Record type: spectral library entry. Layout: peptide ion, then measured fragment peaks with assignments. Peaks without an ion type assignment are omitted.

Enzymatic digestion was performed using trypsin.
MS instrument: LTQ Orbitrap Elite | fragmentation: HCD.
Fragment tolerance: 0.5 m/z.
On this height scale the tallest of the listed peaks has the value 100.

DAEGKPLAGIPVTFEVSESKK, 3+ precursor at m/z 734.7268
169.12[19] (b2-18)
187.12[22] (b2)
298.13[8] (b3-18)
477.20[9] (b10^2+ or y8^2+)
578.33[12] (y5)
626.07[100] (y11^2+)
677.44[14] (y6)
806.46[12] (y7)
839.45[33] (b9)
840.40[13] (b9 13C)
851.69[20] (y16^2+)
934.63[8] (b10-18)
952.57[35] (b10)
953.59[36] (y8)
954.71[14] (y8 13C)
1054.63[24] (y9)
1153.72[7] (y10)
1250.75[40] (y11)
1251.78[26] (y11 13C)
Reliability: 99%